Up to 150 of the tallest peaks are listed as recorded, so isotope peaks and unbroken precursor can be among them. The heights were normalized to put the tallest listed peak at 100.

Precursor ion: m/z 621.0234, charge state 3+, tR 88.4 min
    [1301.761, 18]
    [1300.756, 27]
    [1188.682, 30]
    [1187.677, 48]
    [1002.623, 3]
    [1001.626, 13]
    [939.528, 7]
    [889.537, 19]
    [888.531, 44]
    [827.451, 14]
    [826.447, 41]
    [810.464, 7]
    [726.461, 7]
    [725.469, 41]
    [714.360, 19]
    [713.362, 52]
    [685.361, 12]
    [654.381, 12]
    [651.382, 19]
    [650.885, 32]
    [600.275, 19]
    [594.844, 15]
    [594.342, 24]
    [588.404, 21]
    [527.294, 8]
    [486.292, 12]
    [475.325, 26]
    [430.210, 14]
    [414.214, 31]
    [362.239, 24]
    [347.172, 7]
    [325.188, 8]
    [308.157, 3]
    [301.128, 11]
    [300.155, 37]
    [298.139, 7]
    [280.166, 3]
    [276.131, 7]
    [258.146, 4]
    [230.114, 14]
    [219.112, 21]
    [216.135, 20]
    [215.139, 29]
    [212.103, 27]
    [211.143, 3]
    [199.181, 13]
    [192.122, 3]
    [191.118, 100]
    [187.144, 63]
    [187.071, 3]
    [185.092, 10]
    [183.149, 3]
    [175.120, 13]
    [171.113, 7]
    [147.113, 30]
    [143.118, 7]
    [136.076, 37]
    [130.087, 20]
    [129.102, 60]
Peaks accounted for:
mz,ion
129.102,y1-18
130.087,y1-17
136.076,immonium Y
143.118,LG-28 internal
147.113,y1
171.113,LG internal
187.071,GE internal
187.144,TI-28 internal
191.118,a2
192.122,a2 isotope
212.103,QT-18 internal
215.139,TI internal
216.135,SK internal
219.112,b2
230.114,QT internal
300.155,LGE internal
301.128,YH internal
347.172,b3
362.239,y3
414.214,IYH internal
430.210,b4-18
475.325,y4
527.294,IYHI internal
588.404,y5
594.342,y10(2+)
594.844,y10(2+) isotope
650.885,y11(2+)
651.382,y11(2+) isotope
685.361,b12-17(2+)
725.469,y6
888.531,y7
889.537,y7 isotope
1001.626,y8
1002.623,y8 isotope
1187.677,y10
1188.682,y10 isotope
1300.756,y11
1301.761,y11 isotope
ID: AFQTILGEIYHIISKK, probability 0.99
Mods: none
Chemical formula: C88H141N21O23
Calculated monoisotopic mass: 1860.0509 Da
Matched intensity: 79%
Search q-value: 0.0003
Organism: Arabidopsis thaliana
Stretches of unproven order: A1-F2, T4-I5, G7-E8, S14-K15

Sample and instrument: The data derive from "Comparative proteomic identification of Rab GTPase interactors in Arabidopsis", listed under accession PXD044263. The material is from Arabidopsis thaliana. Sample details: strain: Col-0; material: roots; treatment: naphthyl acetic acid; dose: 5 µM; time: 3 days after treatment (17 days growth); medium: 0.3x Murashige and Skoog, 1% sucrose, liquid; extract: anti-GFP co-immunoprecipitation of crosslinked microsomes. The sample was digested using trypsin. The experiment used Q Exactive as its mass spectrometer.